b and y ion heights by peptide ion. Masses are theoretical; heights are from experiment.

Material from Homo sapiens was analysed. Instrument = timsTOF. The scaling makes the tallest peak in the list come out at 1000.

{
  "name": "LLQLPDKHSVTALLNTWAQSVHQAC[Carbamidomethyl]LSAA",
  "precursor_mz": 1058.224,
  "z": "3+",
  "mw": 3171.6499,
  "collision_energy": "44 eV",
  "ions": [[468.318, 478, "b4+"], [521.239, 272, "y5+"], [616.854, 493, "b11++"], [652.372, 522, "b12++"], [708.914, 427, "b13++"], [720.334, 625, "y7+"], [765.456, 618, "b14++"], [822.478, 588, "b15++"], [857.393, 448, "y8+"], [873.001, 765, "b16++"], [956.462, 243, "y9+"], [966.041, 522, "b17++"], [1001.560, 1000, "b18++"], [1043.494, 353, "y10+"], [1065.589, 132, "b19++"], [1109.105, 603, "b20++"], [1158.639, 522, "b21++"], [1242.590, 316, "y12+"], [1326.716, 162, "b24++"], [1353.177, 515, "y25++"], [1529.717, 404, "y14+"]]
}

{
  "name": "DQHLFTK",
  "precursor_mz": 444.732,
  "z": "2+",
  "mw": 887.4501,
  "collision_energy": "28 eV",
  "ions": [[381.152, 592, "b3+"], [395.229, 1000, "y3+"], [494.236, 539, "b4+"], [508.313, 131, "y4+"], [641.304, 361, "b5+"], [645.372, 523, "y5+"], [742.352, 288, "b6+"]]
}

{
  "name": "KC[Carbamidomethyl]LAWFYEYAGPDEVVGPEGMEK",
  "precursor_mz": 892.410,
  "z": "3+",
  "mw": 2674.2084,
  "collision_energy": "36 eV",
  "ions": [[276.155, 1000, "y2+"], [473.254, 491, "b4+"], [631.289, 921, "b9++"], [643.800, 746, "y12++"], [659.333, 772, "b5+"], [666.808, 597, "b10++"], [672.311, 623, "y13++"], [690.313, 438, "y6+"], [695.318, 781, "b11++"], [747.334, 518, "y7+"], [789.361, 272, "y15++"], [806.402, 307, "b6+"], [846.403, 404, "y8+"], [865.880, 640, "b14++"], [915.414, 790, "b15++"], [945.471, 535, "y9+"], [1098.508, 175, "b8+"], [1389.630, 96, "b11+"], [1414.652, 465, "y14+"]]
}

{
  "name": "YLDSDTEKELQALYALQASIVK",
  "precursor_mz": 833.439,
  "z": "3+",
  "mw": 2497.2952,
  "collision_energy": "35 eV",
  "ions": [[277.155, 667, "b2+"], [359.265, 784, "y3+"], [496.792, 500, "y9++"], [517.334, 490, "y5+"], [645.393, 706, "y6+"], [661.809, 490, "b11++"], [697.328, 1000, "b12++"], [758.477, 784, "y7+"], [829.514, 98, "y8+"], [835.401, 706, "b14++"], [870.920, 402, "b15++"], [992.578, 647, "y9+"]]
}

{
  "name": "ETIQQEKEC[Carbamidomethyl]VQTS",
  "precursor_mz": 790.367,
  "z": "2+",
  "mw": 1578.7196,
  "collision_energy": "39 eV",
  "ions": [[335.156, 475, "y3+"], [344.182, 424, "b3+"], [434.225, 232, "y4+"], [472.240, 869, "b4+"], [600.299, 980, "b5+"], [729.341, 535, "b6+"], [851.393, 182, "y7+"], [857.436, 192, "b7+"], [980.435, 657, "y8+"], [986.479, 1000, "b8+"], [1146.510, 323, "b9+"], [1245.578, 364, "b10+"], [1373.637, 596, "b11+"]]
}

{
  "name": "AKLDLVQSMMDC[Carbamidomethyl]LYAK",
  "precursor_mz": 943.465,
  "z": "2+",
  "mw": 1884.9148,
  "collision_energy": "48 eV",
  "ions": [[381.213, 1000, "y3+"], [428.250, 584, "b4+"], [494.297, 153, "y4+"], [541.334, 540, "b5+"], [640.403, 496, "b6+"], [654.328, 343, "y5+"], [769.355, 380, "y6+"], [900.395, 854, "y7+"], [1031.436, 219, "y8+"], [1118.468, 460, "y9+"], [1246.526, 285, "y10+"], [1345.595, 387, "y11+"]]
}

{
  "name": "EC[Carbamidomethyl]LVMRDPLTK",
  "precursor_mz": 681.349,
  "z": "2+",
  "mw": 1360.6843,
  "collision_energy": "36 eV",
  "ions": [[248.160, 147, "y2+"], [403.165, 958, "b3+"], [458.297, 232, "y4+"], [502.233, 800, "b4+"], [729.425, 516, "y6+"], [789.375, 811, "b6+"], [860.466, 400, "y7+"], [904.402, 842, "b7+"], [959.534, 463, "y8+"], [1001.454, 1000, "b8+"], [1072.618, 600, "y9+"], [1114.538, 674, "b9+"], [1215.586, 537, "b10+"]]
}

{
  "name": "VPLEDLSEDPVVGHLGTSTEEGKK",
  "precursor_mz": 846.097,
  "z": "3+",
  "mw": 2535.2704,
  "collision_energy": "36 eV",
  "ions": [[310.213, 467, "b3+"], [439.255, 981, "b4+"], [461.272, 524, "y4+"], [554.282, 667, "b5+"], [593.807, 791, "y11++"], [622.318, 647, "y12++"], [667.366, 257, "b6+"], [691.362, 438, "y6+"], [744.372, 571, "b14++"], [754.398, 695, "b7+"], [769.912, 762, "y15++"], [778.394, 571, "y7+"], [800.914, 419, "b15++"], [827.426, 724, "y16++"], [883.441, 428, "b8+"], [891.947, 848, "y17++"], [935.463, 524, "y18++"], [936.463, 524, "y9+"], [998.468, 1000, "b9+"], [1049.519, 724, "y20++"], [1049.547, 495, "y10+"], [1095.520, 448, "b10+"], [1114.040, 638, "y21++"], [1170.582, 295, "y22++"], [1194.589, 305, "b11+"], [1195.590, 562, "b23++"]]
}

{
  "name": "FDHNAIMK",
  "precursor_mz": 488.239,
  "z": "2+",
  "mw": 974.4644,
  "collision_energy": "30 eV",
  "ions": [[400.162, 645, "b3+"], [462.274, 1000, "y4+"], [514.204, 441, "b4+"], [576.317, 957, "y5+"], [585.242, 742, "b5+"], [698.326, 538, "b6+"], [713.376, 925, "y6+"], [828.403, 807, "y7+"], [829.366, 914, "b7+"]]
}

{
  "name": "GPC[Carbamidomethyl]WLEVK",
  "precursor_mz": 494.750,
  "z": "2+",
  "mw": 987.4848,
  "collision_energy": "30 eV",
  "ions": [[246.181, 304, "y2+"], [315.112, 655, "b3+"], [375.224, 757, "y3+"], [488.308, 628, "y4+"], [501.191, 385, "b4+"], [614.276, 399, "b5+"], [674.387, 1000, "y5+"], [743.318, 365, "b6+"], [834.418, 412, "y6+"]]
}

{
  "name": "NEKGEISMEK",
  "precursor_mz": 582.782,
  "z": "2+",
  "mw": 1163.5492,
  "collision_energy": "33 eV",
  "ions": [[244.093, 279, "b2+"], [276.155, 426, "y2+"], [372.188, 306, "b3+"], [407.196, 432, "y3+"], [429.209, 104, "b4+"], [494.228, 590, "y4+"], [558.252, 448, "b5+"], [607.312, 306, "y5+"], [671.336, 246, "b6+"], [736.355, 301, "y6+"], [758.368, 792, "b7+"], [793.376, 1000, "y7+"], [889.408, 224, "b8+"], [921.471, 415, "y8+"], [1018.451, 306, "b9+"], [1050.514, 421, "y9+"]]
}

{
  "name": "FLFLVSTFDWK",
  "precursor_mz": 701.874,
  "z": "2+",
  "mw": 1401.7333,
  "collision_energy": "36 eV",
  "ions": [[261.160, 543, "b2+"], [408.228, 252, "b3+"], [521.312, 339, "b4+"], [696.335, 252, "y5+"], [783.367, 1000, "y6+"], [882.436, 614, "y7+"], [995.520, 307, "y8+"], [1070.556, 480, "b9+"], [1142.588, 354, "y9+"]]
}

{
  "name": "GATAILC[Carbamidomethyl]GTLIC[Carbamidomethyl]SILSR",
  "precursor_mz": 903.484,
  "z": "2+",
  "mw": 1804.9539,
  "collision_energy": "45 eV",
  "ions": [[301.151, 898, "b4+"], [375.235, 417, "y3+"], [414.235, 704, "b5+"], [488.319, 444, "y4+"], [527.319, 343, "b6+"], [575.351, 296, "y5+"], [735.382, 593, "y6+"], [744.371, 102, "b8+"], [845.419, 843, "b9+"], [848.466, 361, "y7+"], [958.503, 556, "b10+"], [961.550, 1000, "y8+"], [1062.598, 333, "y9+"], [1119.619, 269, "y10+"], [1279.650, 426, "y11+"], [1392.734, 417, "y12+"], [1505.818, 602, "y13+"]]
}